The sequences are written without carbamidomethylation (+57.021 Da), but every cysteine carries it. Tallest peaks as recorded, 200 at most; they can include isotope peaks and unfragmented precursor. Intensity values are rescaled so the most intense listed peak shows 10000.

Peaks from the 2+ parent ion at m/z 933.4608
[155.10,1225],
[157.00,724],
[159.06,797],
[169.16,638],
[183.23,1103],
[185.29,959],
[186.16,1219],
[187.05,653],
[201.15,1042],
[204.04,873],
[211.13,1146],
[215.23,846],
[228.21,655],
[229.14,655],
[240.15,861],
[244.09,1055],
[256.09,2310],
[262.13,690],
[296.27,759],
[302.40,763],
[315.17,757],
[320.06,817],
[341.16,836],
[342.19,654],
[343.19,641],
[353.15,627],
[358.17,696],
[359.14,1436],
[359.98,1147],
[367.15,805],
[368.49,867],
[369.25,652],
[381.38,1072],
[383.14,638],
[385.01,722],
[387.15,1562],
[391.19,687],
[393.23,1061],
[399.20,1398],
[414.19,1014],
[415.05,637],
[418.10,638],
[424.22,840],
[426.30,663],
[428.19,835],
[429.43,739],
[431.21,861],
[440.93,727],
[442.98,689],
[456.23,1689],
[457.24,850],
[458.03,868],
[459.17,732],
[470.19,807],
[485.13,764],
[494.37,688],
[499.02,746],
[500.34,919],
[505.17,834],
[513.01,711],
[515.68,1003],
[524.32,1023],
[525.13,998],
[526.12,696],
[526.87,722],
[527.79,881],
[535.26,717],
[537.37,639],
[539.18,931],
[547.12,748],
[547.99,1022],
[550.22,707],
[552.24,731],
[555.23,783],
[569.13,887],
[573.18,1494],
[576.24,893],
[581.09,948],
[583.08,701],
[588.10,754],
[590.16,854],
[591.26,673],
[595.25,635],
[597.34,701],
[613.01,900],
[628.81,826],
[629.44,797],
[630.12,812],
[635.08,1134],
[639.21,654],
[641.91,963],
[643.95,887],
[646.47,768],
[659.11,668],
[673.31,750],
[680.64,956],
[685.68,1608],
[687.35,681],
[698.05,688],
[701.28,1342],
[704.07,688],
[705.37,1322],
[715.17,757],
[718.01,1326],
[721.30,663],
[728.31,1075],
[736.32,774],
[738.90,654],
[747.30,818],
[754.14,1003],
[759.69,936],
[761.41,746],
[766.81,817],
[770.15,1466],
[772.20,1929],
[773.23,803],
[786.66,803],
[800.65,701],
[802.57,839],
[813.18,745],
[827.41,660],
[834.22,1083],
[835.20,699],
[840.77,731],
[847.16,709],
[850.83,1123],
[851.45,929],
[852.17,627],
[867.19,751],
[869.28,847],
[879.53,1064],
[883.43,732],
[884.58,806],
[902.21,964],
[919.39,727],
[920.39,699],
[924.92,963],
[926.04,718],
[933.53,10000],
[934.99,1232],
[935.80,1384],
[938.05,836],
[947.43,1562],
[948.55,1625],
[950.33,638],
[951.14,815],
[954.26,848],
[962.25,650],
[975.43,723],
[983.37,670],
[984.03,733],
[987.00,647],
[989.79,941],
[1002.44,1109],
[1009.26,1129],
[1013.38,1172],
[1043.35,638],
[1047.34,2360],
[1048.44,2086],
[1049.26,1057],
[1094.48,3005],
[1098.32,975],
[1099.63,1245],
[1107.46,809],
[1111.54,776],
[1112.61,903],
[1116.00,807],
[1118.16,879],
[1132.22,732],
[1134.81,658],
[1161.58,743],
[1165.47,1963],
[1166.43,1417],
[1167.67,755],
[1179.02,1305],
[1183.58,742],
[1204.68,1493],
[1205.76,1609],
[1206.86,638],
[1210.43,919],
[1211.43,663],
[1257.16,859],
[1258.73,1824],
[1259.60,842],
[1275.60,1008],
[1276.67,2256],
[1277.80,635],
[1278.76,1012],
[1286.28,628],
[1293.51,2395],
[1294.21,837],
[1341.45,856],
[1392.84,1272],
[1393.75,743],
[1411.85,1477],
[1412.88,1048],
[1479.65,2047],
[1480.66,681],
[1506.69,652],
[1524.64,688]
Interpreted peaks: 391.19: y3+ +LMK | 505.17: y4+ +N | 576.24: y5+ +A | 705.37: y6+ +E | 834.22: y7+ +E | 947.43: y8+ +L | 1094.48: y9+ +F | 1165.47: y10+ +A | 1293.51: y11+ +Q | 1479.65: y13+ +SV | 155.10: b2+ +PG | 256.09: b3+ +T | 387.15: b4+ +M | 573.18: b6+ +SV | 701.28: b7+ +Q | 772.20: b8+ +A | 919.39: b9+ +F | 555.23: b6-H2O+ | 773.23: b8+ M+1 | 835.20: y7+ M+1 | 1166.43: y10+ M+1 | 1480.66: y13+ M+1
Call: PGTMSVQAFLEEANLMK
Reliability: near certain, 99%
Mods: none; Chemical formula: C81H132N20O26S2; Theoretical neutral mass: 1864.9063 Da; Mass error: +0.4 ppm; Bond coverage: 12 of 16; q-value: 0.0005; Protein: Tyrosine-protein kinase Lyn (LYN, P07948); Protein positions: 279-295; Neutral mass: 1864.907 Da

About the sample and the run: Organisms in this study: Homo sapiens and Human coronavirus OC43. Conditions of this sample: strain: HEK293; material: cells. The proteins had been digested by trypsin. Spectra were acquired by HCD fragmentation; the instrument was Orbitrap Fusion Lumos. Fragment masses are of low resolution, good to about 0.5 m/z.